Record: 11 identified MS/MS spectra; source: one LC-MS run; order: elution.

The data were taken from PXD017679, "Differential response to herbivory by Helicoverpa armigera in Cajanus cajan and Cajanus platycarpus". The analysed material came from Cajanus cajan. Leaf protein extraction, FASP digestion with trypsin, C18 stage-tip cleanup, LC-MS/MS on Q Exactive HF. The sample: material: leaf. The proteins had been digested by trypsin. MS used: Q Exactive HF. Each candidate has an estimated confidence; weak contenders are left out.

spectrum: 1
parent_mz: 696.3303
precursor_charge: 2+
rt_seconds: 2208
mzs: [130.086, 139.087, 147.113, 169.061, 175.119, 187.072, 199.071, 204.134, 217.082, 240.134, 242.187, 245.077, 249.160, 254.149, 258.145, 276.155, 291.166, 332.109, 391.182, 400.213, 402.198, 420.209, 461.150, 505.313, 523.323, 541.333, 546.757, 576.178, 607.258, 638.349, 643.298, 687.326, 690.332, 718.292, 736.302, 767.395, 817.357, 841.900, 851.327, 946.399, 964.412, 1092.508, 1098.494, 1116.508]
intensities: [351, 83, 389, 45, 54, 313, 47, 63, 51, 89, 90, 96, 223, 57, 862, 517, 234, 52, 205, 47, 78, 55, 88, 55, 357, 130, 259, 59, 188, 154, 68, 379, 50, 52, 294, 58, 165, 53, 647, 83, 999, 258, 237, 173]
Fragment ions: y(1) +K = 147.113, y(2) +E = 276.155, y(3) +D = 391.182, y(5) +SE = 607.258, y(6) +E = 736.302, y(7) +D = 851.327, y(8) +L = 964.412, y(9) +K = 1092.508, y(9)++ = 546.757, b(2) +EG = 187.072, b(5) +LKL = 541.333, b(10) = 1116.508, y(1)-NH3 = 130.086, y(2)-H2O = 258.145, y(6)-H2O = 718.292, y(8)-H2O = 946.399, b(2)-H2O = 169.061, b(5)-H2O = 523.323, b(6)-H2O = 638.349, b(7)-H2O = 767.395, b(10)-H2O = 1098.494, precursor-H2O++ = 687.326, int(ES-H2O) = 199.071, int(ES) = 217.082, int(LK) = 242.187, int(DE) = 245.077, int(DES) = 332.109, int(DESE) = 461.150
Leading candidate: EGLKLDESEDEK - 99%
Formula: C57H94N14O26
Order not shown by the fragments: E1-G2, S8-E9

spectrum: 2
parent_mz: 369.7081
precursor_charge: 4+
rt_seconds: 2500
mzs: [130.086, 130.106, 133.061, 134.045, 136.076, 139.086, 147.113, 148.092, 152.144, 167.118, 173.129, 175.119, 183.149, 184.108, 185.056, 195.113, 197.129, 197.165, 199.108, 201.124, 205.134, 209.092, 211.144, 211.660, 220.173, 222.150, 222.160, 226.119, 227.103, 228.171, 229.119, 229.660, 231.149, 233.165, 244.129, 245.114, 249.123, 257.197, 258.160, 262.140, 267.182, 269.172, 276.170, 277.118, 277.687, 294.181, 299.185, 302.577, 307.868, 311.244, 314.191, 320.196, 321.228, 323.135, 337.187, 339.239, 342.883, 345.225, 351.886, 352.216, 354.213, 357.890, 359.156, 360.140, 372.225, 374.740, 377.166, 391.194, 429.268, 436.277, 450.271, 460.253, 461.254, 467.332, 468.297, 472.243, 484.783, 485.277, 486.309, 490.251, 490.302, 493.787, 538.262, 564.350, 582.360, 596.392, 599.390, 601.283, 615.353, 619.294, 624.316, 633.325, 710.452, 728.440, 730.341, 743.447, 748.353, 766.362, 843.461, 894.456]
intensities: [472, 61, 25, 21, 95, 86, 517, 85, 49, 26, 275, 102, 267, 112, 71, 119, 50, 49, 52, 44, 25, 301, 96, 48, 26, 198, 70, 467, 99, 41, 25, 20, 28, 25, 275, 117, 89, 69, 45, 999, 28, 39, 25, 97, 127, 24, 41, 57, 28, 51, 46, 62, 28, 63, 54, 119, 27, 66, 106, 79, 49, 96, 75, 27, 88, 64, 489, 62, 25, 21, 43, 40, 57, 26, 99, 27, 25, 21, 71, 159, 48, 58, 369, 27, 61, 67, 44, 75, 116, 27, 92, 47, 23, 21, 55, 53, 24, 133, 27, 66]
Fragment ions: y(1) +K = 147.113, y(2) +D = 262.140, y(3) +D = 377.166, y(4) +L = 490.251, y(5) +E = 619.294, y(6) +F = 766.362, y(7) +K = 894.456, b(2) +DK = 244.129, b(3) +K = 372.225, b(5) +PI = 582.360, b(6) +K = 710.452, b(7)++ +F = 429.268, b(8)++ +E = 493.787, y(1)-NH3 = 130.086, y(2)-NH3 = 245.114, y(3)-H2O = 359.156, y(3)-NH3 = 360.140, y(4)-H2O = 472.243, y(5)-H2O = 601.283, y(6)-H2O = 748.353, b(2)-H2O = 226.119, b(2)-NH3 = 227.103, b(3)-H2O = 354.213, b(5)-H2O = 564.350, b(8)-H2O++ = 484.783, b(8)-NH3++ = 485.277, int(PI-CO) = 183.149, int(LD-CO) = 201.124, int(PI) = 211.144, int(LD) = 229.119, int(FE-CO) = 249.123, int(KK) = 257.197, int(KF) = 276.170, int(FE) = 277.118, int(KPI) = 339.239, int(KKPI) = 467.332, int(PIKF) = 486.309, int(PIKFE) = 615.353
Leading candidate: DKKPIKFELDDK - 99%
Formula: C67H110N16O21
Order not shown by the fragments: D1-K2, P4-I5

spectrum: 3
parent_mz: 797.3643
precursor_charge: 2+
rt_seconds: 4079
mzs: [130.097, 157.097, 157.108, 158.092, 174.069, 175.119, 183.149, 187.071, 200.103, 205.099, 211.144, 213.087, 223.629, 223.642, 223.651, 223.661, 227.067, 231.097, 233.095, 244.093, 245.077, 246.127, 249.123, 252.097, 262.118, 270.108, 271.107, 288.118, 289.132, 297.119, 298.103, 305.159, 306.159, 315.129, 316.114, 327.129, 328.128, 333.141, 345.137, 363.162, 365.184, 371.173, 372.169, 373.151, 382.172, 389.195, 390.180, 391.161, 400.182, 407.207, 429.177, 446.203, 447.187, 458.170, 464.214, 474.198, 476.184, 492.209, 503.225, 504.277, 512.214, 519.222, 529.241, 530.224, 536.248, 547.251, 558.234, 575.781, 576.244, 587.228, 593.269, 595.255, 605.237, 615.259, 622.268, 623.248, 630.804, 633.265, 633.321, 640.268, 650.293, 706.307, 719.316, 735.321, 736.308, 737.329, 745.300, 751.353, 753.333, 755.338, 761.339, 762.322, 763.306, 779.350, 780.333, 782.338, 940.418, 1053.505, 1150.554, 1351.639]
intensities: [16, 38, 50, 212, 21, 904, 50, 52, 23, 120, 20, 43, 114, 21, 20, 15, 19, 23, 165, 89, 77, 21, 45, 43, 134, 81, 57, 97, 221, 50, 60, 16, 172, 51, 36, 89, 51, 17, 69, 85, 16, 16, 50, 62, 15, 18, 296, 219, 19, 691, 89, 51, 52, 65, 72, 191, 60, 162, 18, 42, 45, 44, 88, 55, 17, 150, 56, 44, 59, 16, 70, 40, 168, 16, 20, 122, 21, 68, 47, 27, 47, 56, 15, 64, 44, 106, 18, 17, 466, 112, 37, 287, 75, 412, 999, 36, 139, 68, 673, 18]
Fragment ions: y(1) +R = 175.119, y(4) +VTE = 504.277, y(5) +E = 633.321, y(7) +C[+57.0215]F = 940.418, y(8) +L = 1053.505, y(9) +P = 1150.554, y(9)++ = 575.781, b(2) +ED = 245.077, b(3) +A = 316.114, y(1)-H2O = 157.108, y(1)-NH3 = 158.092, y(10)-H2O++ = 630.804, b(2)-H2O = 227.067, b(3)-H2O = 298.103, a(3) = 288.118, int(DAQ) = 315.129, int(PLC[+57.0215]) = 371.173
Leading candidate: EDAQPLC[+57.0215]FEVTER - 99%
Formula: C67H104N18O25S
Order not shown by the fragments: E1-D2, C7-F8, V10-E12

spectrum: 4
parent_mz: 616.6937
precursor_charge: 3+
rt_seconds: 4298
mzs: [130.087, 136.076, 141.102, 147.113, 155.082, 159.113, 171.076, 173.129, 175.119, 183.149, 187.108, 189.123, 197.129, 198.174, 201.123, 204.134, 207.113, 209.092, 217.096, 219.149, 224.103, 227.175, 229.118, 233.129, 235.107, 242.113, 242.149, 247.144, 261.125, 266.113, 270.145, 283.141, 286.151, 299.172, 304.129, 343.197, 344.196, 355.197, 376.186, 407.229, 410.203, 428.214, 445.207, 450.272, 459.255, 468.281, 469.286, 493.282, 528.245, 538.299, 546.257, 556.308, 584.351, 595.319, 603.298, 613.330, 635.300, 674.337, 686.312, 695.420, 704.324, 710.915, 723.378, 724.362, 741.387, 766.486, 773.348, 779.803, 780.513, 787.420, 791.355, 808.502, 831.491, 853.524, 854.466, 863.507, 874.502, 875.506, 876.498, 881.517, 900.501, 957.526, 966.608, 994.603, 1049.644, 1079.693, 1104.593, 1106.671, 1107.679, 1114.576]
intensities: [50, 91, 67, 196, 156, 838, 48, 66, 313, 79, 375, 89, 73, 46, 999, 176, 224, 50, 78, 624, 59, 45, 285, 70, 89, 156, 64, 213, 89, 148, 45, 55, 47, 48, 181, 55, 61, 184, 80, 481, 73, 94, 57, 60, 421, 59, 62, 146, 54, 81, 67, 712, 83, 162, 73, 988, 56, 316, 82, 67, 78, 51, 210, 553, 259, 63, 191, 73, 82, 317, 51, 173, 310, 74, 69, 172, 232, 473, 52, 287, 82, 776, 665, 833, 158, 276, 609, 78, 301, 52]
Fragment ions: y(1) +K = 147.113, y(2) +G = 204.134, y(5) +PGT = 459.255, y(6) +P = 556.308, y(7) +G = 613.330, y(8) +Q = 741.387, y(9) +I = 854.466, y(14)++ = 710.915, y(16)++ +LQ = 831.491, b(2) +SV = 187.108, b(5) +LQR = 584.351, b(8) +PIS = 881.517, b(9) +L = 994.603, b(10) +I = 1107.679, b(13)++ +QGP = 695.420, y(1)-NH3 = 130.087, y(4)-H2O = 344.196, y(6)-H2O = 538.299, y(6)-NH3++ = 270.145, y(7)-H2O = 595.319, y(8)-H2O = 723.378, y(8)-NH3 = 724.362, b(8)-H2O = 863.507, a(2) = 159.113, a(8) = 853.524, a(9) = 966.608, a(10) = 1079.693, int(QGP) = 283.141, int(IQG) = 299.172, int(PPGTG) = 410.203
Leading candidate: SVLQRPISLIQGPPGTGK - 99%
Formula: C82H142N24O24
Order not shown by the fragments: S1-V2, L3-Q4, P6-S8, P14-T16

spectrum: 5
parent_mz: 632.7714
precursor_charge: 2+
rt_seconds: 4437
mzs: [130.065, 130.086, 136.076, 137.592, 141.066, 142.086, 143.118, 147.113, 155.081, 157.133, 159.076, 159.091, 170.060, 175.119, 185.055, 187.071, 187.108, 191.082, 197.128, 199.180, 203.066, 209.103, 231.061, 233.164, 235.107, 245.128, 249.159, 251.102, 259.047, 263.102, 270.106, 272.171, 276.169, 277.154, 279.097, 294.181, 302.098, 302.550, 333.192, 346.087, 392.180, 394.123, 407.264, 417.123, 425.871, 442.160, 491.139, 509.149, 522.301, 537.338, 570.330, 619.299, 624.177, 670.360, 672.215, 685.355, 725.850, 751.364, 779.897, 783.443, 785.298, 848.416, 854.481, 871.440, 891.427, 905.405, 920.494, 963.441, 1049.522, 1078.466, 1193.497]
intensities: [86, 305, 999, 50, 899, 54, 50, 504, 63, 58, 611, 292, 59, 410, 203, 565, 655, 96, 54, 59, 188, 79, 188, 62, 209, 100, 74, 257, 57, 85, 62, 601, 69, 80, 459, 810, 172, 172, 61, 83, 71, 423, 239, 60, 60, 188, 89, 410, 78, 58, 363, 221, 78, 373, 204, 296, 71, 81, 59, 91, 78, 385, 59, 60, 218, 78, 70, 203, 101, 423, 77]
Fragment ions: y(1) +K = 147.113, y(2) +F = 294.181, y(3) +L = 407.264, y(4) +Y = 570.330, y(5) +D = 685.355, y(6) +Y = 848.416, y(7) +D = 963.441, y(8) +D = 1078.466, y(9) +D = 1193.497, b(2) +AD = 187.071, b(3) +D = 302.098, b(4) +D = 417.123, y(1)-NH3 = 130.086, y(2)-H2O = 276.169, y(2)-NH3 = 277.154, a(2) = 159.076, int(DD-CO) = 203.066, int(DD) = 231.061, int(DY-CO) = 251.102, int(DY) = 279.097, int(DDD) = 346.087, int(DYL) = 392.180, int(DDY) = 394.123, int(YDY) = 442.160, int(DDDY) = 509.149, imm(Y) = 136.076
Leading candidate: ADDDYDYLFK - 99%
Formula: C58H77N11O21
Order not shown by the fragments: none

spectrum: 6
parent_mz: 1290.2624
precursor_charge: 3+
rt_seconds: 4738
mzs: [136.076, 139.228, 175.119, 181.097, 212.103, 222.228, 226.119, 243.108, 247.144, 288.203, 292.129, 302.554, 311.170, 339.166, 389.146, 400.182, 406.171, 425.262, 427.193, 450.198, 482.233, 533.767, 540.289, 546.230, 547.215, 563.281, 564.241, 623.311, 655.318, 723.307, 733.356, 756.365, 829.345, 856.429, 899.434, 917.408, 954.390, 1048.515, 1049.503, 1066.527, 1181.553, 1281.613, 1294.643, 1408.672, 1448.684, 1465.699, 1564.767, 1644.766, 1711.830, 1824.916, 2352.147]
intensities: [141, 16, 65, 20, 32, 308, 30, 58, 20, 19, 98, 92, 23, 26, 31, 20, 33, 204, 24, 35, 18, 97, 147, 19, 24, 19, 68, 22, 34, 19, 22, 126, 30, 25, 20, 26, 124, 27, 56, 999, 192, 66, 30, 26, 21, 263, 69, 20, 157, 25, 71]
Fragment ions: y(1) +R = 175.119, y(2) +L = 288.203, y(3) +H = 425.262, y(4) +D = 540.289, y(5) +D = 655.318, y(6) +T = 756.365, y(9) +PNV = 1066.527, y(9)++ = 533.767, y(10) +D = 1181.553, y(11) +L = 1294.643, y(12) +N = 1408.672, y(13) +G = 1465.699, y(13)++ = 733.356, y(14) +V = 1564.767, y(15) +F = 1711.830, y(15)++ = 856.429, y(16) +I = 1824.916, y(21) = 2352.147, b(4) = 450.198, b(5) +N = 564.241, b(9) = 917.408, y(9)-H2O = 1048.515, y(9)-NH3 = 1049.503, y(13)-NH3 = 1448.684, y(30)-NH3++ = 1644.766, b(5)-H2O = 546.230, b(5)-NH3 = 547.215, b(8)-NH3 = 829.345, int(NP) = 212.103, int(PQ) = 226.119, int(QN) = 243.108, int(FV) = 247.144, int(YQ) = 292.129, int(PNV) = 311.170, int(GNLD) = 400.182, int(YQN) = 406.171, int(PNNT) = 427.193, int(PQGAQ) = 482.233, imm(Y) = 136.076
Leading candidate: ASYQNPQGAQNENDPNNTTIFVGNLDPNVTDDHLR - 99%
Formula: C162H246N50O61
Order not shown by the fragments: A1-Q4, P6-A9, Q10-D14, P15-T19, P27-V29

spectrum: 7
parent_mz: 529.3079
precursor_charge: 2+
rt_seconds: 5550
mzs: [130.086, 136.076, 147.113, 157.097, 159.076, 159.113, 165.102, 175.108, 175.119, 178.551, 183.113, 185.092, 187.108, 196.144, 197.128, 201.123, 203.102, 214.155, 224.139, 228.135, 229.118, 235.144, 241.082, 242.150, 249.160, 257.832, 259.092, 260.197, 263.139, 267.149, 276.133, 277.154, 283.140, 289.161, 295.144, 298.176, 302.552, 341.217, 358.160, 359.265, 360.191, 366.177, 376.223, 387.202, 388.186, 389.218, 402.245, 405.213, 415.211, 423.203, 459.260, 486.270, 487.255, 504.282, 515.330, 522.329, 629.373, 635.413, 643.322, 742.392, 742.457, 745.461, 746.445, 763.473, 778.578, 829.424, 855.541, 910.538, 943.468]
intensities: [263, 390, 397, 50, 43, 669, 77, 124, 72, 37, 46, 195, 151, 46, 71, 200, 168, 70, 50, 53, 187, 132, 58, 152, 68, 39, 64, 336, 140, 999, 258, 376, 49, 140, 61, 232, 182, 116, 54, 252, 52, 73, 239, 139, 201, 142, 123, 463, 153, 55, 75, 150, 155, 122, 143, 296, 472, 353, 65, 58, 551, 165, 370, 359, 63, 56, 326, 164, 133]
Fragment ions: y(1) +K = 147.113, y(2) +L = 260.197, y(3) +V = 359.265, y(4) +Y = 522.329, y(5) +L = 635.413, y(6) +Q = 763.473, y(7) +F = 910.538, b(2) +FF = 295.144, b(3) +Q = 423.203, y(1)-NH3 = 130.086, y(6)-NH3 = 746.445, a(2) = 267.149, int(LYV) = 376.223, int(FQL) = 389.218, int(QLY) = 405.213, int(QLYV) = 504.282, imm(Y) = 136.076
Leading candidate: FFQLYVLK - 99%
Formula: C55H80N10O11
Order not shown by the fragments: none

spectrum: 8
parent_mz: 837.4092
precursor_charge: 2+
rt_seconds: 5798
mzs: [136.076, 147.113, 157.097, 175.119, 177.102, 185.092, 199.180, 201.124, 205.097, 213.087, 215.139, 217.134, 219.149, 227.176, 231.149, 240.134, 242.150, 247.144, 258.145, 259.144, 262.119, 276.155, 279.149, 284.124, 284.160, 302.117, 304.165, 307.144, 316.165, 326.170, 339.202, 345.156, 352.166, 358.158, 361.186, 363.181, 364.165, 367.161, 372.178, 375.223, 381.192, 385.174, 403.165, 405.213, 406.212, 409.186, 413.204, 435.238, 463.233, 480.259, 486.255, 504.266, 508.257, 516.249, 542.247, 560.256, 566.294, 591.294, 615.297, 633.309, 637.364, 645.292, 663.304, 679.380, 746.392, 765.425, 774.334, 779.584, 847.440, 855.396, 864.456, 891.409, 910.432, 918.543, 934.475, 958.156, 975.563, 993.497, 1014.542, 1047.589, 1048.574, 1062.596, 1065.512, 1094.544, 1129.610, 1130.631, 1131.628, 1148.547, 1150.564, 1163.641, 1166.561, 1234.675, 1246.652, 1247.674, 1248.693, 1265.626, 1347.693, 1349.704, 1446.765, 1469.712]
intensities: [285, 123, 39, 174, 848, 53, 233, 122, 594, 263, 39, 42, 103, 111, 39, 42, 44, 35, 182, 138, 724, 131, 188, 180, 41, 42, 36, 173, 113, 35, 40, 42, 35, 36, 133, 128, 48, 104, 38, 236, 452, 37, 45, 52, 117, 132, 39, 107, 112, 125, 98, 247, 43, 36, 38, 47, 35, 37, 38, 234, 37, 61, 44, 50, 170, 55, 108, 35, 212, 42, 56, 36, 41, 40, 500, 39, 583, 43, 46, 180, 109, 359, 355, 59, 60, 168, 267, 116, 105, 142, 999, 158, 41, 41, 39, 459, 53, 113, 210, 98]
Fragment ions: y(1) +K = 147.113, y(2) +E = 276.155, y(3) +V = 375.223, y(4) +E = 504.266, y(5) +E = 633.309, y(6) +L = 746.392, y(7) +T = 847.440, y(8) +S = 934.475, y(9) +M = 1065.512, y(10) +T = 1166.561, y(11) +V = 1265.626, y(13) +GF = 1469.712, b(2) +GF = 205.097, b(3) +G = 262.119, b(4) +F = 409.186, b(5) +V = 508.257, y(2)-H2O = 258.145, y(4)-H2O = 486.255, y(5)-H2O = 615.297, y(10)-H2O = 1148.547, b(6)-H2O = 591.294, a(2) = 177.102, a(4) = 381.192, a(5) = 480.259, int(VT) = 201.124, int(TL) = 215.139, int(FV-CO) = 219.149, int(FV) = 247.144, int(GFV) = 304.165, int(FGF) = 352.166, int(EEV) = 358.158, int(LEE) = 372.178, int(GFVT) = 405.213
Leading candidate: GFGFVTMSTLEEVEK - 99%
Formula: C75H116N16O25S
Order not shown by the fragments: G1-F2

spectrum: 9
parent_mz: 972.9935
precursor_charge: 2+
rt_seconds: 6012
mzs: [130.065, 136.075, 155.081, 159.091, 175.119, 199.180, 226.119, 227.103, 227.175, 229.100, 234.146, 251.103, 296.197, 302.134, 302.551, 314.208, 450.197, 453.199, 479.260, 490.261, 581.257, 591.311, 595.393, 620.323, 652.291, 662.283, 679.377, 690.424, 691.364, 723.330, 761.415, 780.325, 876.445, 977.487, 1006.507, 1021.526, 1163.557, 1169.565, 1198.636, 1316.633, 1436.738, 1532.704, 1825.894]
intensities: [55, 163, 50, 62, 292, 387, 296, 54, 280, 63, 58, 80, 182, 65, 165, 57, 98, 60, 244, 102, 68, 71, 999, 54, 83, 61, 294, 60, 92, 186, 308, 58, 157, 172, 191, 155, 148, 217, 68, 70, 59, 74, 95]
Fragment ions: y(2) +SK = 234.146, y(6) = 620.323, y(7) +A = 691.364, y(10) +SEV = 1006.507, y(11) +Y = 1169.565, y(12) +F = 1316.633, y(14) +DT = 1532.704, b(2) +LI = 227.175, b(3) +S = 314.208, b(3)-H2O = 296.197, a(2) = 199.180, int(SVD) = 302.134, imm(Y) = 136.075
Leading candidate: LISVDTFYSEVASEAVSK - 99%
Formula: C87H137N19O31
Order not shown by the fragments: D5-T6, S9-V11, S13-V16, S17-K18

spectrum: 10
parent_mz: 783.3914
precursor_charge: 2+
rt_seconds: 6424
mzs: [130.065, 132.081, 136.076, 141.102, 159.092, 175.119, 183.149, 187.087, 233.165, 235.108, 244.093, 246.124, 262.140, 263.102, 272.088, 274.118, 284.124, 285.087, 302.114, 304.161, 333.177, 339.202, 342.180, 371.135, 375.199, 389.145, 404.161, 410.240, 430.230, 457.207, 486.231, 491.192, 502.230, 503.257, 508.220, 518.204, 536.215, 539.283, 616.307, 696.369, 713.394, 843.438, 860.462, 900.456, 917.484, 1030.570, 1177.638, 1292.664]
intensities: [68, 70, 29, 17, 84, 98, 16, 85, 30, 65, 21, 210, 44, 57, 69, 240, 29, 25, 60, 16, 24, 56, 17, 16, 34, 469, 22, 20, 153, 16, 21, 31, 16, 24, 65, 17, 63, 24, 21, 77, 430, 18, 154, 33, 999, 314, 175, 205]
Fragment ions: y(1) +R = 175.119, y(2) +E = 304.161, y(3) +A = 375.199, y(4) +Q = 503.257, y(6) +PL = 713.394, y(7) +F = 860.462, y(8) +G = 917.484, y(9) +I = 1030.570, y(10) +F = 1177.638, y(11) +D = 1292.664, b(2) +SW = 274.118, b(3) +D = 389.145, b(4) +F = 536.215, y(4)-NH3 = 486.231, y(6)-NH3 = 696.369, y(7)-NH3 = 843.438, y(8)-NH3 = 900.456, b(3)-H2O = 371.135, b(4)-H2O = 518.204, a(2) = 246.124, a(4) = 508.220, int(DF-CO) = 235.108, int(DF) = 263.102, int(WD) = 302.114, int(PLQ) = 339.202, int(PLQA) = 410.240, int(PLQAE) = 539.283, imm(W) = 159.092
Leading candidate: SWDFIGFPLQAER - 99%
Formula: C74H104N18O20
Order not shown by the fragments: S1-W2, P8-L9

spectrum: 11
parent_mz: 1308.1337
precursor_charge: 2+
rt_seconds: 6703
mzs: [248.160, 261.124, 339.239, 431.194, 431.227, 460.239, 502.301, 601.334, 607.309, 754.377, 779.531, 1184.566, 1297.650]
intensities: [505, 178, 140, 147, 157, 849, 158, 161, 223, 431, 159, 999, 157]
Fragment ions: y(2) +TK = 248.160, y(4) +PD = 460.239, y(5) +F = 607.309, y(6) +F = 754.377, y(10) = 1184.566, y(11) +L = 1297.650, b(2) +YP = 261.124, b(4) +IG = 431.227, b(6) +VA = 601.334, int(PGFE) = 431.194
Leading candidate: YPIGVASEGDVTELPGFEFFPDTK - 90%
Formula: C122H175N25O39
Order not shown by the fragments: Y1-P2, I3-G4, V5-A6, S7-E13, P15-E18, P21-D22, T23-K24